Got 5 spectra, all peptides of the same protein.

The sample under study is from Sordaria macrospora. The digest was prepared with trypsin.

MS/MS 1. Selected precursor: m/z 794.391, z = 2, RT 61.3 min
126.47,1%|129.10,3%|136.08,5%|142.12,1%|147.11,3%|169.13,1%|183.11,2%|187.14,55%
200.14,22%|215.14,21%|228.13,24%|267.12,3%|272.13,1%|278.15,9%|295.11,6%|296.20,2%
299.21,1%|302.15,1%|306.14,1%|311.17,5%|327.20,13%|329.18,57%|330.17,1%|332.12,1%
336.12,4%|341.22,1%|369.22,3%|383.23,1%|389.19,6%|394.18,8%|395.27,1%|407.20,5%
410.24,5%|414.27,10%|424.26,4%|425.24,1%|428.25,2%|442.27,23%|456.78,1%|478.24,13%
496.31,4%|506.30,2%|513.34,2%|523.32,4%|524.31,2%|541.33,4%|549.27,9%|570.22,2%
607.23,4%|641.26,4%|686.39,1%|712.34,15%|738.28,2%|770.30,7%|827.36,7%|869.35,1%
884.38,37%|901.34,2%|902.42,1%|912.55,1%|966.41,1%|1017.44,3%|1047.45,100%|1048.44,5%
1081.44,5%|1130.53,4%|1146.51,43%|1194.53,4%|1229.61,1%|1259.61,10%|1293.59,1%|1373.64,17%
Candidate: TINLVYGDYAAEMK
Conf.: 99%
Marked peaks: 129.10 (y1-H2O) | 136.08 (imm. Y) | 147.11 (y1) | 187.14 (a2) | 200.14 (internal IN-CO) | 215.14 (b2) | 228.13 (internal IN) | 272.13 (internal AAE) | 278.15 (y2) | 306.14 (internal YAA) | 311.17 (b3-H2O) | 327.20 (internal NLV) | 329.18 (b3) | 336.12 (internal YGD) | 341.22 (internal INL) | 389.19 (y3-H2O) | 414.27 (a4) | 424.26 (b4-H2O) | 425.24 (b4-NH3) | 442.27 (b4) | 513.34 (a5) | 523.32 (b5-H2O) | 524.31 (b5-NH3) | 541.33 (b5) | 549.27 (y5) | 686.39 (b6-H2O) | 712.34 (y6) | 827.36 (y7) | 884.38 (y8) | 1047.45 (y9) | 1146.51 (y10) | 1293.59 (b12-NH3) | 1373.64 (y12)

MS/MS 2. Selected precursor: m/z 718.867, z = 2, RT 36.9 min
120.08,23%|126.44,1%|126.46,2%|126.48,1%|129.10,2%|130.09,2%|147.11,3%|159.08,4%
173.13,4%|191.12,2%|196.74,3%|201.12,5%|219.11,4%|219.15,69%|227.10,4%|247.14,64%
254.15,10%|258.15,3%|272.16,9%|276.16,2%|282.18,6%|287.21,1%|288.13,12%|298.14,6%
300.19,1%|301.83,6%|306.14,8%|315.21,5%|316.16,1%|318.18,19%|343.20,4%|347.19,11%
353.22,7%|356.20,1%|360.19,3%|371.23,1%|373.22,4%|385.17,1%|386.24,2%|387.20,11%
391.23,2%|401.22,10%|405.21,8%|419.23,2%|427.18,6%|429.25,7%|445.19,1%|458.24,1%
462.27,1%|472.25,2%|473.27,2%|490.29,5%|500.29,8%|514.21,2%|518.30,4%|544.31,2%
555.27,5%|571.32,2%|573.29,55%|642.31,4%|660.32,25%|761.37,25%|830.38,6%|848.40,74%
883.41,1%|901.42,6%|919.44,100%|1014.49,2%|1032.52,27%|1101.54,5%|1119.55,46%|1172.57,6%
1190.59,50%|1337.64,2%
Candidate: VFASLASTSPEAEK
Conf.: 99%
Marked peaks: 129.10 (y1-H2O) | 130.09 (y1-NH3) | 147.11 (y1) | 159.08 (internal AS) | 173.13 (internal SL-CO) | 191.12 (internal FA-CO) | 201.12 (internal SL) | 219.11 (internal FA) | 219.15 (a2) | 227.10 (internal PE) | 247.14 (b2) | 254.15 (internal ASL-H2O) | 258.15 (y2-H2O) | 272.16 (internal ASL) | 276.16 (y2) | 288.13 (internal FAS-H2O) | 298.14 (internal PEA) | 306.14 (internal FAS) | 318.18 (b3) | 343.20 (internal ASLA) | 347.19 (y3) | 387.20 (b4-H2O) | 405.21 (b4) | 419.23 (internal FASL) | 427.18 (internal PEAE) | 500.29 (b5-H2O) | 518.30 (b5) | 571.32 (b6-H2O) | 573.29 (y5) | 642.31 (y6-H2O) | 660.32 (y6) | 761.37 (y7) | 848.40 (y8) | 901.42 (y9-H2O) | 919.44 (y9) | 1032.52 (y10) | 1101.54 (y11-H2O) | 1119.55 (y11) | 1172.57 (y12-H2O) | 1190.59 (y12)

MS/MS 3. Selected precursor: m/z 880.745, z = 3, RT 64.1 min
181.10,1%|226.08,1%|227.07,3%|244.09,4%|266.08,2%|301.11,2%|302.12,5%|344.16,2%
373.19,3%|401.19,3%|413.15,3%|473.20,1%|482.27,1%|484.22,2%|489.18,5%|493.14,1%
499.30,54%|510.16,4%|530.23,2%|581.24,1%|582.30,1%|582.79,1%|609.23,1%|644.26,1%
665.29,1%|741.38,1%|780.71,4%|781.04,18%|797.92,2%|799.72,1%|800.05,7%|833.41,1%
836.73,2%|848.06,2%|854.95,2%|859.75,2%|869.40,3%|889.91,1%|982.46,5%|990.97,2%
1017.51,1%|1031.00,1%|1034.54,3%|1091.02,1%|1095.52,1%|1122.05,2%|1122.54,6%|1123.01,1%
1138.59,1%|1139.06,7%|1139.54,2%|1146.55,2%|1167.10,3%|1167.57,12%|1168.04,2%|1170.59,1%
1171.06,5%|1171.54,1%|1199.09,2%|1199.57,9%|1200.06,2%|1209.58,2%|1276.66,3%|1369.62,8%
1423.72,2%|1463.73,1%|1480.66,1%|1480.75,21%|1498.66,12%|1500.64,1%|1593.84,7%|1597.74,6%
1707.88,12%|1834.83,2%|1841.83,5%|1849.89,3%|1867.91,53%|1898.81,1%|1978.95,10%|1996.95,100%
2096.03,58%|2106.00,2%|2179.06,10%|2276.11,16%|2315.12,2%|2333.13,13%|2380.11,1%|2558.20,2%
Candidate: DQGPM[Oxidation]VEC[Carbamidomethyl]NIGFIETYRDPAGVR
Conf.: 99%
Marked peaks: 226.08 (b2-H2O) | 227.07 (b2-NH3) | 244.09 (b2) | 301.11 (b3) | 302.12 (internal GPM[Oxidation]) | 344.16 (internal PM[Oxidation]V) | 401.19 (internal GPM[Oxidation]V) | 473.20 (internal PM[Oxidation]VE) | 482.27 (y5-NH3) | 499.30 (y5) | 780.71 (y20^3) | 1017.51 (y9-NH3) | 1034.54 (y9) | 1146.55 (y10-NH3) | 1276.66 (y11) | 1423.72 (y12) | 1463.73 (y13-NH3) | 1480.75 (y13) | 1593.84 (y14) | 1707.88 (y15) | 1849.89 (y16-H2O) | 1867.91 (y16) | 1978.95 (y17-H2O) | 1996.95 (y17) | 2096.03 (y18) | 2179.06 (y19-CH4SO) | 2276.11 (y20-CH4SO) | 2333.13 (y21-CH4SO) | 2380.11 (y21-NH3)

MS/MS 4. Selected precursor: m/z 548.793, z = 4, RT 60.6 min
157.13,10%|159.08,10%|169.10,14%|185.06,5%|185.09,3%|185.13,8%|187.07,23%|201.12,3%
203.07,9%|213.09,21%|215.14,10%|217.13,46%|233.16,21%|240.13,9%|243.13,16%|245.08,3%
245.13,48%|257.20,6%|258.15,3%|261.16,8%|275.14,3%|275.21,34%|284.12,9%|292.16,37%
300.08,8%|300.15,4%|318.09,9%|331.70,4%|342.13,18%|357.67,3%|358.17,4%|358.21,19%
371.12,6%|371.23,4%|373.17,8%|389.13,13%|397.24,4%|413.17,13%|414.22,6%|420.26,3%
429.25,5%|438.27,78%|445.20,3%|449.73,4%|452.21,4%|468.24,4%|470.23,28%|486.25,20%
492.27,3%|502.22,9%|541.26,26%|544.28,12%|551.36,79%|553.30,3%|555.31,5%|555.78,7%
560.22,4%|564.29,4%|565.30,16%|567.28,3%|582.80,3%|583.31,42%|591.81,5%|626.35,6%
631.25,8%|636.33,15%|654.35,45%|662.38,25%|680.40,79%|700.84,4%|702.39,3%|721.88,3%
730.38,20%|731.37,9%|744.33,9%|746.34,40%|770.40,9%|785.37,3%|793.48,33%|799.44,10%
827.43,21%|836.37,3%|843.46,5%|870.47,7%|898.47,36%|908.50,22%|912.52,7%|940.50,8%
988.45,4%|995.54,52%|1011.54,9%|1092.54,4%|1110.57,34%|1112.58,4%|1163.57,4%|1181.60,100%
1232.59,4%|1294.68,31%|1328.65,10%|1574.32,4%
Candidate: APDEKIPFIADSDLEIYKK
Conf.: 99%
Marked peaks: 159.08 (internal AD-CO) | 169.10 (b2) | 185.06 (internal DS-H2O) | 185.09 (internal PD-CO) | 185.13 (internal IA) | 187.07 (internal AD) | 203.07 (internal DS) | 213.09 (internal PD) | 215.14 (internal LE-CO) | 217.13 (internal PF-CO) | 233.16 (internal FI-CO) | 240.13 (internal EK-H2O) | 243.13 (internal LE) | 245.08 (internal DE) | 245.13 (internal PF) | 257.20 (y2-H2O) | 258.15 (internal EK) | 261.16 (internal FI) | 275.21 (y2) | 284.12 (b3) | 292.16 (internal YK) | 300.08 (internal DSD-H2O) | 300.15 (internal IAD) | 318.09 (internal DSD) | 331.70 (y5-H2O^2) | 342.13 (internal PDE) | 358.21 (internal IPF) | 371.23 (internal EKI) | 373.17 (internal DEK) | 389.13 (internal ADSD) | 397.24 (y6^2) | 413.17 (b4) | 420.26 (y3-H2O) | 429.25 (internal PFIA) | 438.27 (y3) | 445.20 (internal SDLE) | 449.73 (b8^2) | 470.23 (internal PDEK) | 541.26 (b5) | 544.28 (internal PFIAD) | 551.36 (y4) | 555.78 (y9^2) | 582.80 (y10-NH3^2) | 583.31 (internal PDEKI) | 626.35 (a6) | 636.33 (b6-H2O) | 654.35 (b6) | 662.38 (y5-H2O) | 680.40 (y5) | 793.48 (y6) | 870.47 (a8) | 898.47 (b8) | 908.50 (y7) | 995.54 (y8) | 1011.54 (b9) | 1092.54 (y9-H2O) | 1110.57 (y9) | 1181.60 (y10) | 1294.68 (y11)

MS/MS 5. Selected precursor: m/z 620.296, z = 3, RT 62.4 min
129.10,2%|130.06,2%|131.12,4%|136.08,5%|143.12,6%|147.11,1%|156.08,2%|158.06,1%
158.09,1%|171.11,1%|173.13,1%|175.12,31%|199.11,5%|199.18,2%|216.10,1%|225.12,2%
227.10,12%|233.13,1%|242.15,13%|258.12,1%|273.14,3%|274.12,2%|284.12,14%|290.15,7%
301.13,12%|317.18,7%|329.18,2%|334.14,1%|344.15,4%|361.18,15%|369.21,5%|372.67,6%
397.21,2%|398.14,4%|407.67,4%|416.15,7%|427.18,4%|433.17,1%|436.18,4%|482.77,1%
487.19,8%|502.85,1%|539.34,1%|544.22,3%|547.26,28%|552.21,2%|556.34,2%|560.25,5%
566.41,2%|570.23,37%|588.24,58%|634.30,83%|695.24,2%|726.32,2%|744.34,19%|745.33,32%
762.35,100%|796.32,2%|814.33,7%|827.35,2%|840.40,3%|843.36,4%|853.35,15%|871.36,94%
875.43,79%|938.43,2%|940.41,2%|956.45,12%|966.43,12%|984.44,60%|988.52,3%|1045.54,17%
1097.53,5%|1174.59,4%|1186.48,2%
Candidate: HYDATPEGIIQSWADR
Conf.: 99%
Marked peaks: 136.08 (imm. Y) | 143.12 (internal GI-CO) | 158.09 (y1-NH3) | 171.11 (internal GI) | 175.12 (y1) | 199.11 (internal TP) | 216.10 (internal QS) | 227.10 (internal PE) | 242.15 (internal IQ) | 258.12 (internal WA) | 273.14 (a2) | 274.12 (internal SW) | 284.12 (internal PEG) | 290.15 (y2) | 301.13 (b2) | 329.18 (internal IQS) | 334.14 (b6-H2O^2) | 344.15 (y3-NH3) | 361.18 (y3) | 372.67 (y6-H2O^2) | 397.21 (internal PEGI) | 398.14 (b3-H2O) | 407.67 (b7^2) | 416.15 (b3) | 427.18 (b8-H2O^2) | 436.18 (b8^2) | 487.19 (b4) | 547.26 (y4) | 560.25 (a5) | 570.23 (b5-H2O) | 588.24 (b5) | 634.30 (y5) | 744.34 (y6-H2O) | 745.33 (y6-NH3) | 762.35 (y6) | 796.32 (b7-H2O) | 814.33 (b7) | 843.36 (a8) | 853.35 (b8-H2O) | 871.36 (b8) | 875.43 (y7) | 956.45 (a9) | 966.43 (b9-H2O) | 984.44 (b9) | 988.52 (y8) | 1045.54 (y9) | 1097.53 (b10) | 1174.59 (y10)

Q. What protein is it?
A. Dipeptidyl peptidase 3 (SMACR_04358, A0A8S9A2N1).

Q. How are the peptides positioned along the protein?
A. VFASLASTSPEAEK (188-201), TINLVYGDYAAEMK (306-319), DQGPMVECNIGFIETYRDPAGVR (366-388), APDEKIPFIADSDLEIYKK (480-498), HYDATPEGIIQSWADR (754-769).

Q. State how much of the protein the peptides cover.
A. Together they cover 86 out of 770 residues (11%).